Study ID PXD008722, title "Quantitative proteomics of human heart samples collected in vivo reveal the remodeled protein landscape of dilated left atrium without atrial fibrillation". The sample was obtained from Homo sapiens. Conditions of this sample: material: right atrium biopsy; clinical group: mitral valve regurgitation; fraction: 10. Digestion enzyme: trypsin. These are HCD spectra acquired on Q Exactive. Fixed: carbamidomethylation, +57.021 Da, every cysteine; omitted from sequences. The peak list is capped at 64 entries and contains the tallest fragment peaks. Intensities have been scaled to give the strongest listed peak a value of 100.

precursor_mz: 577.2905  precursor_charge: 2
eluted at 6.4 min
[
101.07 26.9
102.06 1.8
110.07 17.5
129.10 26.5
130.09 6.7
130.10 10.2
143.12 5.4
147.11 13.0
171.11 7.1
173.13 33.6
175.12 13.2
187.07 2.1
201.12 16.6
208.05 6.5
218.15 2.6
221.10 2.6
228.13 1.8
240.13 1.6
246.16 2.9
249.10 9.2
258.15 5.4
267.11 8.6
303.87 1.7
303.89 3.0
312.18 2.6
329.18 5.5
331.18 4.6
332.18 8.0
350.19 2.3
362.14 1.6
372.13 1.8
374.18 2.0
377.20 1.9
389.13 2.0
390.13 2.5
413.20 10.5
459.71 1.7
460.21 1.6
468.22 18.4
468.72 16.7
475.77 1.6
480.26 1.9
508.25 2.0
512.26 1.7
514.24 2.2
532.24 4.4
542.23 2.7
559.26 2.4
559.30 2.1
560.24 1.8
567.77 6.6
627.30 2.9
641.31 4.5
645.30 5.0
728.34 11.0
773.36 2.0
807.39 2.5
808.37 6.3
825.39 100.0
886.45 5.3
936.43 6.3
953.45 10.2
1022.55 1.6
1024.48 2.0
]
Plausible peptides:
* SLQPSSQNHR - 0.99
PTMs: none
Molecular formula: C46H76N18O17
Calculated mass: 1152.5636 Da
Precursor mass error: +2.5 ppm
Matched intensity: 61%
Source protein: A-kinase anchor protein 11 (AKAP11, Q9UKA4)
Protein positions: 1510-1519
Order not shown by the fragments: S1-L2, S6-N8
Fragment assignments:
[
101.07 26.9 Imm-Q
102.06 1.8 unknown
110.07 17.5 Imm-H
129.10 26.5 unknown
130.09 6.7 unknown
130.10 10.2 unknown
143.12 5.4 unknown
147.11 13.0 unknown
171.11 7.1 unknown
173.13 33.6 a2
175.12 13.2 y1
187.07 2.1 unknown
201.12 16.6 b2
208.05 6.5 unknown
218.15 2.6 unknown
221.10 2.6 unknown
228.13 1.8 unknown
240.13 1.6 unknown
246.16 2.9 unknown
249.10 9.2 unknown
258.15 5.4 unknown
267.11 8.6 unknown
303.87 1.7 unknown
303.89 3.0 unknown
312.18 2.6 y2
329.18 5.5 b3
331.18 4.6 unknown
332.18 8.0 unknown
350.19 2.3 unknown
362.14 1.6 unknown
372.13 1.8 unknown
374.18 2.0 unknown
377.20 1.9 unknown
389.13 2.0 unknown
390.13 2.5 unknown
413.20 10.5 y7^2
459.71 1.7 unknown
460.21 1.6 unknown
468.22 18.4 y8-18^2
468.72 16.7 y8-17^2
475.77 1.6 unknown
480.26 1.9 unknown
508.25 2.0 unknown
512.26 1.7 unknown
514.24 2.2 unknown
532.24 4.4 unknown
542.23 2.7 unknown
559.26 2.4 unknown
559.30 2.1 unknown
560.24 1.8 unknown
567.77 6.6 unknown
627.30 2.9 unknown
641.31 4.5 y5
645.30 5.0 unknown
728.34 11.0 y6
773.36 2.0 unknown
807.39 2.5 y7-18
808.37 6.3 y7-17
825.39 100.0 y7
886.45 5.3 unknown
936.43 6.3 y8-17
953.45 10.2 y8
1022.55 1.6 unknown
1024.48 2.0 unknown
]
Looks chimeric with: EHLQHMTEK (2+), giving y1 = 147.11, b2 = 267.11, y3 = 377.20, b4 = 508.25, y5 = 645.30, y6 = 773.36, y7 = 886.45